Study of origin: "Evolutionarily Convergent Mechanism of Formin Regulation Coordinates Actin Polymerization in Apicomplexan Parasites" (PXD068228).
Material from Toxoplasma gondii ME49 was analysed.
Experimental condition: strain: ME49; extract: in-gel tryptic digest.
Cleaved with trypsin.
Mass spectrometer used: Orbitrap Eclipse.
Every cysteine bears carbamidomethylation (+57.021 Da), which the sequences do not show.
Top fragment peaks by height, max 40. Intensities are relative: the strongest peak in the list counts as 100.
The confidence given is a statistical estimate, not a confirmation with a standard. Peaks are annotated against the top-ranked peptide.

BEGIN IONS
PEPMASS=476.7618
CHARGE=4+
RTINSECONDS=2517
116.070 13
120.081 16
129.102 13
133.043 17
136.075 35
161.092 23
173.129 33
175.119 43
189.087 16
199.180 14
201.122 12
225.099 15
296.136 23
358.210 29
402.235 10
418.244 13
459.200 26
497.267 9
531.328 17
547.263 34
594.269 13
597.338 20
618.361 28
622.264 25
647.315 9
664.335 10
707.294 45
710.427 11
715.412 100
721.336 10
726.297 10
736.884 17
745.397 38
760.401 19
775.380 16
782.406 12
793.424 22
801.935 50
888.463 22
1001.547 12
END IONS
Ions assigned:
y6	715.412
y13²⁺	801.935
y1	175.119
y12²⁺	745.397
imm(Y)	136.075
int(SI-CO)	173.129
y6²⁺	358.210
y5	618.361
a2	161.092
y13-NH3²⁺	793.424
y4	531.328
y12-NH3²⁺	736.884
b2	189.087
y3	418.244
int(SI)	201.122
y12³⁺	497.267
Candidate peptides:
* TSILTRPEYQPSIKDR (0.99)
Modified residues: none
Formula: C83H138N24O27
Calculated monoisotopic mass: 1903.0163 Da
Share of listed intensity explained: 54%
Bond coverage: 8 of 15
Observed mass: 1903.018 Da
Order taken from the database: T1-S2, T5-Q10, K14-D15